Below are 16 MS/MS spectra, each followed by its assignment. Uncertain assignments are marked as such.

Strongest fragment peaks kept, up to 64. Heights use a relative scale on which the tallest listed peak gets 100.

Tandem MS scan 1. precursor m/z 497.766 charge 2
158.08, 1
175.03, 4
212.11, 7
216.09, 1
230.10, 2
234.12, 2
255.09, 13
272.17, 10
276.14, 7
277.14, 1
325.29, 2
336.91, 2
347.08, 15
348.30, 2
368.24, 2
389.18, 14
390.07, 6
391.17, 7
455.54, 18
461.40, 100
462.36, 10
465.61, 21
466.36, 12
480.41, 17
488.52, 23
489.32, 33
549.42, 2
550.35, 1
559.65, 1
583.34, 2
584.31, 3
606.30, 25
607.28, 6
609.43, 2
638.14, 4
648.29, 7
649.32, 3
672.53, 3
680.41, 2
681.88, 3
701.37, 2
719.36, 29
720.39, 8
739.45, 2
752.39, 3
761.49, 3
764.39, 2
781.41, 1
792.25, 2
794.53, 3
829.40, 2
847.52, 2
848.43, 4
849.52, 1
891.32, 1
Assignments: {"y2 +SK": 234.12, "y3 +I": 347.08, "y6 +GSD": 606.30, "y7 +L": 719.36, "b2 +M(+15.99)K": 276.14, "b3 +L": 389.18, "b6 +GSD": 648.29, "b7 +I": 761.49, "b8 +S": 848.43, "parent-H2O++": 488.52, "y6 13C": 607.28, "b6 13C": 649.32, "y7 13C": 720.39, "b8 13C": 849.52}
Top hit: M(+15.99)KLGSDISK - 99%
Cleavages seen: 5 of 8 | Protein: Helicase MOV-10 (MOV10, Q9HCE1) | Order not fixed by the main ion series: M1-K2, G4-D6

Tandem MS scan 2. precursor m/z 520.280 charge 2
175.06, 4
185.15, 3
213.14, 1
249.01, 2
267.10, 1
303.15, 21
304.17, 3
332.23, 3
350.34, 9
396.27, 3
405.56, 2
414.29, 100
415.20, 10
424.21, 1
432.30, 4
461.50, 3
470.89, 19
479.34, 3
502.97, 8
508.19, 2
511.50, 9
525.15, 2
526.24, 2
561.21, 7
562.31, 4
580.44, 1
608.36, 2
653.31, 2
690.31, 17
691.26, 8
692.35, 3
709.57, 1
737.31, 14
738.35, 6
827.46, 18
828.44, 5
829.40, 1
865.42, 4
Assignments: {"y1 +R": 175.06, "y2 +K": 303.15, "y3 +E": 432.30, "y4 +E": 561.21, "y5 +E": 690.31, "y6 +H": 827.46, "y6++": 414.29, "y7++ +L": 470.89, "b3 +VLH": 350.34, "b4 +E": 479.34, "b5 +E": 608.36, "b6 +E": 737.31, "b7 +K": 865.42, "b3-H2O": 332.23, "a2": 185.15, "parent-H2O++": 511.50, "y5 13C": 691.26, "b6 13C": 738.35, "y6 13C": 828.44}
Top hit: VLHEEEKR - 99%
Cleavages seen: 7 of 7 | Protein: G protein pathway suppressor 2 (GPS2, Q13227) | Order not fixed by the main ion series: none

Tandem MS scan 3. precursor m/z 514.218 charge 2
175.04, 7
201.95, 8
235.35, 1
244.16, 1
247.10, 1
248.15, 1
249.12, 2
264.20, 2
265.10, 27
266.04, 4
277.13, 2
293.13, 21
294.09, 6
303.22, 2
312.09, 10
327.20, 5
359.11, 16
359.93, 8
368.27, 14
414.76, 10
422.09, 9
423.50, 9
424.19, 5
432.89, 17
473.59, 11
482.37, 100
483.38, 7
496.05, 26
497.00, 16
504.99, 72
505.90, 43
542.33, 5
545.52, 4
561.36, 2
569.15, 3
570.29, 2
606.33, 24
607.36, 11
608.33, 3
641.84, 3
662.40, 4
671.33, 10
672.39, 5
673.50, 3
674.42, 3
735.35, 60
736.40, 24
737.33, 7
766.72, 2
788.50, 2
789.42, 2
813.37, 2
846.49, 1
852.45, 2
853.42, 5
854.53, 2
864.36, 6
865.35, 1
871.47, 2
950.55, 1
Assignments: {"y1 +R": 175.04, "y2 +H": 312.09, "y4 +FM(+15.99)": 606.33, "y5 +E": 735.35, "y5++": 368.27, "y6 +E": 864.36, "y6++": 432.89, "b2 +YE": 293.13, "b3 +E": 422.09, "b4 +F": 569.15, "b6 +M(+15.99)H": 853.42, "y5-H2O++": 359.11, "a2": 265.10, "parent-H2O++": 504.99, "y4 13C": 607.36, "y5 13C": 736.40, "b6 13C": 854.53, "y6 13C": 865.35}
Top hit: YEEFM(+15.99)HR - 99%
Cleavages seen: 6 of 6 | Protein: Pyridine nucleotide-disulfide oxidoreductase domain-containing protein 2 (PYROXD2, Q8N2H3) | Order not fixed by the main ion series: none

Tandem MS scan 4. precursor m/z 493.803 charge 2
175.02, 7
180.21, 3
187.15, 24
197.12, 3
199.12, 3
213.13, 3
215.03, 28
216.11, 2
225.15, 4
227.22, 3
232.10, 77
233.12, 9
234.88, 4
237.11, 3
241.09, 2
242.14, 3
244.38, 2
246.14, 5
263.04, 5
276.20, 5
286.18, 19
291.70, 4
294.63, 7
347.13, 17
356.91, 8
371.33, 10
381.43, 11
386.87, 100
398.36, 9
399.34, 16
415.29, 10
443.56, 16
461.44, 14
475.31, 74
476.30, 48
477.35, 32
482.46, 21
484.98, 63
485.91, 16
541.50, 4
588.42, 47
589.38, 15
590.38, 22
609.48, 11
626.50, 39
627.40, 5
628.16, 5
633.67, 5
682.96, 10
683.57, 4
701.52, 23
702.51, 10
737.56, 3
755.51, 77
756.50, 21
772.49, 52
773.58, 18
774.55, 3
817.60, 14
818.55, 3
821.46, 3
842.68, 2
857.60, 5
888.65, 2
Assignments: {"y1 +R": 175.02, "y2 +G": 232.10, "y3 +D": 347.13, "y4 +K": 475.31, "y5 +I": 588.42, "y6 +L": 701.52, "y7 +A": 772.49, "y7++": 386.87, "y8++ +L": 443.56, "b2 +TL": 215.03, "b3 +A": 286.18, "b4 +L": 399.34, "b7 +IKD": 755.51, "b2-H2O": 197.12, "b7-H2O": 737.56, "a2": 187.15, "a4": 371.33, "parent-H2O++": 484.98, "y5 13C": 589.38, "y6 13C": 702.51, "b7 13C": 756.50, "y7 13C": 773.58}
Top hit: TLALIKDGR - 99%
Cleavages seen: 8 of 8 | Order not fixed by the main ion series: none

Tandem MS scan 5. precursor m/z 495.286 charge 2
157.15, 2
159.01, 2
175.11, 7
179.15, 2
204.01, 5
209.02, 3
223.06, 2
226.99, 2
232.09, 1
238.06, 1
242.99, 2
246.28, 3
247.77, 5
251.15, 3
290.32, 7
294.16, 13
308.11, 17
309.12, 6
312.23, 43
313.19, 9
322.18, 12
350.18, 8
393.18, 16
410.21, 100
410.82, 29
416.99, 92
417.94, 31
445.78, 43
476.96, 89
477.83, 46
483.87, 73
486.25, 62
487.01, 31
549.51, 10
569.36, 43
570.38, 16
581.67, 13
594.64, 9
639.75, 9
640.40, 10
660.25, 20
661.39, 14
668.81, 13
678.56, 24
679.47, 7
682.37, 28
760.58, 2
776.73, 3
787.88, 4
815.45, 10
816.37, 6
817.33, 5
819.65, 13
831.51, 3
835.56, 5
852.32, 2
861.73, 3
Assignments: {"y1 +R": 175.11, "y2 +H": 312.23, "y4 +KE": 569.36, "y5 +L": 682.37, "y6 +H": 819.65, "y6++": 410.21, "y7++ +A": 445.78, "b3 +VAH": 308.11, "b5 +LK": 549.51, "b6 +E": 678.56, "b7 +H": 815.45, "y1-H2O": 157.15, "y2-H2O": 294.16, "b3-H2O": 290.32, "parent-H2O++": 486.25, "y4 13C": 570.38, "b6 13C": 679.47, "b7 13C": 816.37}
Top hit: VAHLKEHR - 99%
Cleavages seen: 7 of 7 | Protein: Nucleolar complex protein 4 homolog (NOC4L, Q9BVI4) | Order not fixed by the main ion series: none

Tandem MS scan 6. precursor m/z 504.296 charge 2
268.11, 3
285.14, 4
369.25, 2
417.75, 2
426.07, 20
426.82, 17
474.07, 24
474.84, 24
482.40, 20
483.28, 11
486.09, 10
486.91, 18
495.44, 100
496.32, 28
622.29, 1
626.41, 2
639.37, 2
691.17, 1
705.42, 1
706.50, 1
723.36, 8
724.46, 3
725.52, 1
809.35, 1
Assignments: {"y3 +PPR": 369.25, "y6 +PTR": 723.36, "b2 +QR": 285.14, "b4 +PT": 483.28, "b5 +R": 639.37, "y6-H2O": 705.42, "b2-NH3": 268.11, "parent-H2O++": 495.44, "y6 13C": 724.46}
Top hit: QRPTRPPR - 99%
Cleavages seen: 3 of 7 | Protein: Protein PRRC2C (PRRC2C, Q9Y520) | Order not fixed by the main ion series: Q1-R2, P3-T4, P6-R8

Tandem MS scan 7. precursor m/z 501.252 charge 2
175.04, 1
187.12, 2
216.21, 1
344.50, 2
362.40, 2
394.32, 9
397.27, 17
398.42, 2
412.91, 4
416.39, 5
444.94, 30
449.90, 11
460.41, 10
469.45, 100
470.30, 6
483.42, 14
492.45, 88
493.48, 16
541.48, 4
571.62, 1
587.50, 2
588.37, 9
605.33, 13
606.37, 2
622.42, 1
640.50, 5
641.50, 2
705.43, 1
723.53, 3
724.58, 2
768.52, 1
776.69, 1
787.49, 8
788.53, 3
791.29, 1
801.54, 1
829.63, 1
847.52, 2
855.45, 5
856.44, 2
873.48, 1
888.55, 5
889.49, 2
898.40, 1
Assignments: {"y3 +YSK": 397.27, "y5 +KD": 640.50, "y6 +M(+15.99)": 787.49, "y6++": 394.32, "y7 +T": 888.55, "y7++": 444.94, "b3 +ITM(+15.99)": 362.40, "b5 +KD": 605.33, "b7 +YS": 855.45, "b5-H2O": 587.50, "b5-NH3": 588.37, "parent-H2O++": 492.45, "y3 13C": 398.42, "b5 13C": 606.37, "y5 13C": 641.50, "y6 13C": 788.53, "b7 13C": 856.44, "y7 13C": 889.49}
Top hit: ITM(+15.99)KDYSK - 99%
Cleavages seen: 5 of 7 | Protein: Kinesin-like protein KIF24 (KIF24, Q5T7B8) | Order not fixed by the main ion series: K4-D5, Y6-S7

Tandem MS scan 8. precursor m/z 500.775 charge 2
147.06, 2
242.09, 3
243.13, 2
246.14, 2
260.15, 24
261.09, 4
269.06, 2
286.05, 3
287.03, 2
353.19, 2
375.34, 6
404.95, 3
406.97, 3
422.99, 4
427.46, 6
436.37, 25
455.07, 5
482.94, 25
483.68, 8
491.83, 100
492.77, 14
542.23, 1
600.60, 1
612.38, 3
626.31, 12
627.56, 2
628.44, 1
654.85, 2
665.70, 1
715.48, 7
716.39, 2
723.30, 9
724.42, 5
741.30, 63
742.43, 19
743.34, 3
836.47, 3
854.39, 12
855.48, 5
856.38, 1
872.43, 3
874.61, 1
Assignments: {"y1 +K": 147.06, "y2 +I": 260.15, "y6": 715.48, "y7++ +R": 436.37, "b2 +ER": 286.05, "b5 +PKD": 626.31, "b6 +D": 741.30, "b7 +I": 854.39, "y2-H2O": 242.09, "b2-NH3": 269.06, "b6-H2O": 723.30, "b7-H2O": 836.47, "parent-H2O++": 491.83, "y6 13C": 716.39, "b6 13C": 742.43, "b7 13C": 855.48}
Top hit: ERPKDDIK - 99%
Cleavages seen: 5 of 7 | Protein: Regulator of nonsense transcripts 2 (UPF2, Q9HAU5) | Order not fixed by the main ion series: P3-D5

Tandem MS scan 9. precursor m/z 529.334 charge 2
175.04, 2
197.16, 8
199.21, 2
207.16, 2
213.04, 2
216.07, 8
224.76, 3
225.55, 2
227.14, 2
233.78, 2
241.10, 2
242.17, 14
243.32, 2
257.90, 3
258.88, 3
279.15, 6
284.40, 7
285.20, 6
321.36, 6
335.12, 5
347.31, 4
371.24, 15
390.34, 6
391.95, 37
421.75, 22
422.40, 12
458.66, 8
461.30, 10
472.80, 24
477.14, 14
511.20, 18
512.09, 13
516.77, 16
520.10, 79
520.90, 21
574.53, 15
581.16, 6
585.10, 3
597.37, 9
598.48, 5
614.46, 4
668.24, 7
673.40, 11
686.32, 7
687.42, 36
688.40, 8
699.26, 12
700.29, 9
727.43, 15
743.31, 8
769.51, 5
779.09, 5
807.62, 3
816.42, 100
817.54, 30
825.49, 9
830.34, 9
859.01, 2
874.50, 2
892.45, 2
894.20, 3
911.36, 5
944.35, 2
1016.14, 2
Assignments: {"y3 +ISK": 347.31, "y4 +N": 461.30, "y5 +I": 574.53, "y6 +L": 687.42, "y7 +E": 816.42, "y8++ +K": 472.80, "b2 +LK": 242.17, "b3 +E": 371.24, "b5 +LI": 597.37, "y2-H2O": 216.07, "b7-NH3": 807.62, "parent-H2O++": 520.10, "y6 13C": 688.40, "y7 13C": 817.54}
Top hit: LKELINISK - 99%
Cleavages seen: 6 of 8 | Protein: DNA-directed RNA polymerase II subunit RPB1 (POLR2A, P24928) | Order not fixed by the main ion series: I7-K9

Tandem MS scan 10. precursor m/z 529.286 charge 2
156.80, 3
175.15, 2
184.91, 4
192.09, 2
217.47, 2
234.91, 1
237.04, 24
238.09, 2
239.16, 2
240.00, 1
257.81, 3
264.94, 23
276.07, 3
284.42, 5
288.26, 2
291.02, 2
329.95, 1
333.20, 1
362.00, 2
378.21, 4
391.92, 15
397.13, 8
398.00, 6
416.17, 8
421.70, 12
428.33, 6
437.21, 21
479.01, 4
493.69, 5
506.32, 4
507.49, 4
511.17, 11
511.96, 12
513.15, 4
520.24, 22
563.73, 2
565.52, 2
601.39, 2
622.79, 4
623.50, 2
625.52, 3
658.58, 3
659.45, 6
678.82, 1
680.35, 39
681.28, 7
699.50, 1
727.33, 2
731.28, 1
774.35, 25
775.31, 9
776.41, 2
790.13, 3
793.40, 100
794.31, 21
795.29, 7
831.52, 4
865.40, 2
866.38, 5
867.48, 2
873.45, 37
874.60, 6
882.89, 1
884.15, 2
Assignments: {"y2 +LR": 288.26, "y3 +Q": 416.17, "y5 +NE": 659.45, "y6 +D": 774.35, "y7 +V": 873.45, "y7++": 437.21, "b8-NH3": 866.38, "parent-H2O++": 520.24, "y6 13C": 775.31, "b8-NH3 13C": 867.48, "y7 13C": 874.60}
Top hit: ALVDNEQLR - 98%
Cleavages seen: 5 of 8 | Protein: Huntingtin-interacting protein 1-related protein (HIP1R, O75146) | Order not fixed by the main ion series: A1-L2, N5-E6, L8-R9

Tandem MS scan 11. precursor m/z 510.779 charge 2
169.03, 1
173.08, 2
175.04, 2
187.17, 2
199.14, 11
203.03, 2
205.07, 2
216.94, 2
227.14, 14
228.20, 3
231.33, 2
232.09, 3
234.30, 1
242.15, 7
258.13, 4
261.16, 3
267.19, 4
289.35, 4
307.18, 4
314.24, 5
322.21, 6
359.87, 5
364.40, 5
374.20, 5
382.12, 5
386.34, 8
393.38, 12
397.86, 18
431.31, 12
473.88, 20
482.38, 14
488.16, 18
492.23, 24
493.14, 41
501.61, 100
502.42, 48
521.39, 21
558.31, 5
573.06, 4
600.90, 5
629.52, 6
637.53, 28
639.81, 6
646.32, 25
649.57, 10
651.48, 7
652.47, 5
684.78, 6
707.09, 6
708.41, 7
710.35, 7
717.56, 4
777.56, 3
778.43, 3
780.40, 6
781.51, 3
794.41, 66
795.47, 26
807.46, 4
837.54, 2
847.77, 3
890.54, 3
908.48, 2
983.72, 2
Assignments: {"y1 +R": 175.04, "y2 +M(+15.99)": 322.21, "y3 +A": 393.38, "y4 +Q": 521.39, "y4++": 261.16, "y7 +SSV": 794.41, "y7++": 397.86, "b2 +IL": 227.14, "b3 +S": 314.24, "y8-NH3": 890.54, "b5-H2O": 482.38, "a2": 199.14, "parent-H2O++": 501.61, "y7 13C": 795.47}
Top hit: ILSSVQAM(+15.99)R - 75%

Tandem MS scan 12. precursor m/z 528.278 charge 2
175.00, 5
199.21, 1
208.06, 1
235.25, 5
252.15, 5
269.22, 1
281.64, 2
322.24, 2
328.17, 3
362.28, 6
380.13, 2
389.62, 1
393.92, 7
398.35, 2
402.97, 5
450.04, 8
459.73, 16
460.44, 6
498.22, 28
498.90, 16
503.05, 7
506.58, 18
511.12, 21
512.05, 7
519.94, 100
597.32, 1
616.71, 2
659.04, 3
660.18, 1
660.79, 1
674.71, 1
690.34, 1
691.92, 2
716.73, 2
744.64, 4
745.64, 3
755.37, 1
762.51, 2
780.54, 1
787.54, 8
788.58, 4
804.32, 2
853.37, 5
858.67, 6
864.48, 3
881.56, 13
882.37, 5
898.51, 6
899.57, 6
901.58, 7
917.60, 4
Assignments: none
Top hit: unassigned

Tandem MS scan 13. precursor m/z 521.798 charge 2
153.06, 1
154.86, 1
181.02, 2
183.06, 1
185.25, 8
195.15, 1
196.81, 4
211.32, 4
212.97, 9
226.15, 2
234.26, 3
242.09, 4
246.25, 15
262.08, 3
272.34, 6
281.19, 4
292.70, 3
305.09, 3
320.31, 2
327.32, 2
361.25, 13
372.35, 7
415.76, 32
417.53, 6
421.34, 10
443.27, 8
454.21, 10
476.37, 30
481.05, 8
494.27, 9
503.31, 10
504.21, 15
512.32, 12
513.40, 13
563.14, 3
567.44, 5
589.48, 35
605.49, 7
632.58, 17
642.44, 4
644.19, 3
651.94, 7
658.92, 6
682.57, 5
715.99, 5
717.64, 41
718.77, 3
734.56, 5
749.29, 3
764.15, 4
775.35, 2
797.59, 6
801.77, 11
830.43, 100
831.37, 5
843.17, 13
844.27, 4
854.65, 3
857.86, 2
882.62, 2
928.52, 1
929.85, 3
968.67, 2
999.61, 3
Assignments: none
Top hit: unidentified

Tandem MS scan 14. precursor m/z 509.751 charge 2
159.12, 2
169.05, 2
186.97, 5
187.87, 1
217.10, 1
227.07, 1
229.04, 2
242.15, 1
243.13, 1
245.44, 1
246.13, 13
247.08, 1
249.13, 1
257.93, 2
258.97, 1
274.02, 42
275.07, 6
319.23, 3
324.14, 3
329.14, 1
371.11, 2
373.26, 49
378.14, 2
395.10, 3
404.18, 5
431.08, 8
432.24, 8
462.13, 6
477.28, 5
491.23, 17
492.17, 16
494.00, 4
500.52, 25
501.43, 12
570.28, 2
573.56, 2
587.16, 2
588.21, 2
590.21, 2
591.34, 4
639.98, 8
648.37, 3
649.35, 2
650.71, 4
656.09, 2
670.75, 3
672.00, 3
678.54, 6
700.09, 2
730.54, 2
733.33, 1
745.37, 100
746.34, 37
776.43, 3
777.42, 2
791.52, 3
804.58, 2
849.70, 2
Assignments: none
Top hit: no peptide assigned

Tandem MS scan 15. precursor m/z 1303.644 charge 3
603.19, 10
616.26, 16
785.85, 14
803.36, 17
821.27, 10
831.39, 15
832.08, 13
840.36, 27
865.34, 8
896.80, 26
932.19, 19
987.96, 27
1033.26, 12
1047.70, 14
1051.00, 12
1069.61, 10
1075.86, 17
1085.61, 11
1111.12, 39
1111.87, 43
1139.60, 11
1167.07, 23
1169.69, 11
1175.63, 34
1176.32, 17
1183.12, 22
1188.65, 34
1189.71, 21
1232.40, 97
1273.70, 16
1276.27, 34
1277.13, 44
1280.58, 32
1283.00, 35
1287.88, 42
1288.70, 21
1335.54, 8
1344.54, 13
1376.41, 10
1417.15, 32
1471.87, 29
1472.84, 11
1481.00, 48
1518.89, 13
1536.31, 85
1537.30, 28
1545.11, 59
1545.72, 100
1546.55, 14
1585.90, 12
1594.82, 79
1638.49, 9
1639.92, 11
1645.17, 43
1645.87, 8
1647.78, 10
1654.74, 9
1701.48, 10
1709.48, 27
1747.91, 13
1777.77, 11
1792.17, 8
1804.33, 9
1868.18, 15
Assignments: {"y5": 616.26, "y10": 1188.65, "y11 +F": 1335.54, "y15": 1792.17, "y16++ +A": 932.19, "y19++ +ETQ": 1111.12, "y24++": 1417.15, "y25++ +Q": 1481.00, "y26++ +Q": 1545.11, "y27++ +V": 1594.82, "y28++ +T": 1645.17, "b7": 821.27, "b22++": 1287.88, "b28++": 1647.78, "b31++ +SLL": 1804.33, "b32++ +Q": 1868.18, "y25-H2O++": 1471.87, "b5-H2O": 603.19, "b7-H2O": 803.36, "b28-H2O++": 1638.49, "y10 13C": 1189.71}
Top hit: SEEM(+15.99)QTVQQEQLLQETQALQQSFLSEKDSLLQR - 99%
Cleavages seen: 13 of 32 | Protein: Plectin (PLEC, Q15149) | Order not fixed by the main ion series: S1-Q5, E10-Q14, E15-Q17, L19-S22, L24-D28, S29-L31

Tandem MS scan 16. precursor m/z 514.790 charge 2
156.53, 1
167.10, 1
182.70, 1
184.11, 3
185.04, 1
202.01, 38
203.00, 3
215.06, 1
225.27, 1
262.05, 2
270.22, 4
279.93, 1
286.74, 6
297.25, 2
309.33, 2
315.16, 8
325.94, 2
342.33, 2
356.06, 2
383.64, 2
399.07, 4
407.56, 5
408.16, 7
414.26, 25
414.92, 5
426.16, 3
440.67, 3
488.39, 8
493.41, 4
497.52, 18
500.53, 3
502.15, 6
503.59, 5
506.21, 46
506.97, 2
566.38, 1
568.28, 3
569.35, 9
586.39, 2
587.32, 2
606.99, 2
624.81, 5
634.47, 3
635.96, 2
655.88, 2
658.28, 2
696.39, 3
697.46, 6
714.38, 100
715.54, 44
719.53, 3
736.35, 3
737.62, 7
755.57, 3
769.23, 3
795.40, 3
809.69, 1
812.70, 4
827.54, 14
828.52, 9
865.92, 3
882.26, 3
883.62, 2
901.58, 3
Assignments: {"y6": 714.38, "y7 +L": 827.54, "y7++": 414.26, "b2 +SN": 202.01, "b3 +L": 315.16, "y6-H2O": 696.39, "b2-H2O": 184.11, "b7-H2O": 736.35, "parent-H2O++": 506.21, "y6 13C": 715.54, "y7 13C": 828.52}
Top hit: SNLPDNLKK - 85%
Cleavages seen: 2 of 8 | Protein: Cytoplasmic dynein 1 heavy chain 1 (DYNC1H1, Q14204) | Order not fixed by the main ion series: S1-N2, P4-K9

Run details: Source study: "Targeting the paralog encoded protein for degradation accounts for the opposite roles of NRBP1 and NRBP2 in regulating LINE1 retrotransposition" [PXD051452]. The sample derives from Homo sapiens. Digestion was done with trypsin. Fragment masses are of low resolution, good to about 0.5 m/z.